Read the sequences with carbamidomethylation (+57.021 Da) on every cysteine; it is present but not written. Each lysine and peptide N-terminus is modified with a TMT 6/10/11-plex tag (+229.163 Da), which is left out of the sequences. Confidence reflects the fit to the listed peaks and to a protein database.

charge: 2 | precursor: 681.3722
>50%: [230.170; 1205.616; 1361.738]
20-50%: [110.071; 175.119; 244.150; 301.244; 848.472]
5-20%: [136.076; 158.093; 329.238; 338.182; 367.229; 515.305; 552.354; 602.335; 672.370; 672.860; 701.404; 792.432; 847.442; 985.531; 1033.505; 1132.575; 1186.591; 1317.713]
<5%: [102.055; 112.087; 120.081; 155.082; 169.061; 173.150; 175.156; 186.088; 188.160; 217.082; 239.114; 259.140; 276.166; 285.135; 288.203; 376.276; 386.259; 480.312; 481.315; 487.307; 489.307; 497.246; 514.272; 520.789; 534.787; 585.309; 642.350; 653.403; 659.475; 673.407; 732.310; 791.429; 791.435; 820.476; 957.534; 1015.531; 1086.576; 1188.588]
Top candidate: VGESVFHTTR
Match probability: 99%
Molecular formula: C57[13C]4H97N16[15N]O18
Monoisotopic mass: 1360.7302 Da
Explained intensity: 64%
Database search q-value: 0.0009
Protein: NADH dehydrogenase [ubiquinone] 1 alpha subcomplex subunit 13 (NDUFA13, Q9P0J0)
Position in protein: 106-115
Taxon: Homo sapiens
Order not fixed by the main ion series: none
Labelled peaks: 102.06 immonium E | 110.07 immonium H | 112.09 immonium R-NH3 | 120.08 immonium F | 158.09 y_1-NH3 | 175.12 y_1 | 230.17 tag ion | 259.14 y_2-NH3 | 276.17 y_2 | 301.24 a_1 | 329.24 b_1 | 386.26 b_2 | 487.31 a_3 | 497.25 y_4-NH3 | 514.27 y_4 | 515.31 b_3 | 534.79 b_8-H2O++ | 585.31 b_9-H2O++ | 602.34 b_4 | 672.37 precursor-H2O++ | 672.86 precursor-NH3++ | 673.41 a_5 | 701.40 b_5 | 820.48 a_6 | 847.44 y_7 | 848.47 b_6 | 957.53 a_7 | 985.53 b_7 | 1033.51 y_9 | 1086.58 b_8 | 1361.74 precursor

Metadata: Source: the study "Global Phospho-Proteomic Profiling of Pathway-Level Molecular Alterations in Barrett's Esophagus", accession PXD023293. Sample: Homo sapiens. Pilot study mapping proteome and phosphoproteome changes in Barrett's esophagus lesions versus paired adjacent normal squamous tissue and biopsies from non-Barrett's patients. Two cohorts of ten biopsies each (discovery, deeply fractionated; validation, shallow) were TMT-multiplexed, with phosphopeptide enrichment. Conditions of this sample: material: esophageal biopsy; multiplexed: Barrett's esophagus, paired adjacent normal and non-Barrett's control biopsies. Digestion protease: trypsin. Which instrument? Q Exactive HF-X. Fragment m/z values are singly charged equivalents where a charge could be assigned, and as recorded otherwise.